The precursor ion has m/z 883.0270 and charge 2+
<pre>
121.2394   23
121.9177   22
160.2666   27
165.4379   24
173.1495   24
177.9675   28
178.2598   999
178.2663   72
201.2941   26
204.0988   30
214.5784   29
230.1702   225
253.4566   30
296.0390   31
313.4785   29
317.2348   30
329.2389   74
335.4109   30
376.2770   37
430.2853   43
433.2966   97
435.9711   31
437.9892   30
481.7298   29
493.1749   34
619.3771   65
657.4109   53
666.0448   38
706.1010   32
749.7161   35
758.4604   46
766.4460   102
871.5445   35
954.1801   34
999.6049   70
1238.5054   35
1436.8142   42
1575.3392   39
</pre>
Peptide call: [+229.1629]-VTLNTLQFWGK[+229.1629]
Estimated probability: 0.99
Modified residues: a TMT 6/10/11-plex tag on the N-terminus and a TMT 6/10/11-plex tag on K11
Molecular formula: C78[13C]8H135N17[15N]2O20
Error: +3.1 ppm
Backbone bonds with an ion: 9 of 10
Explained peaks: [(376.2770, "y1"), (433.2966, "y2"), (619.3771, "y3"), (766.4460, "y4"), (1436.8142, "y10"), (329.2389, "b1"), (430.2853, "b2"), (657.4109, "b4"), (758.4604, "b5"), (871.5445, "b6"), (999.6049, "b7"), (230.1702, "whole tag")]

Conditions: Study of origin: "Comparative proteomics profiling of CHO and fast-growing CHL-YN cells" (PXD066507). Material from Cricetulus griseus was analysed. Sample details: tmt channels: CHO-K1-IgG cells, CHL-YN-IgG cells, lung tissue (triplicates); fraction: 23. Digestion protease: trypsin. Instrument: Orbitrap Fusion Lumos; fragmentation: HCD.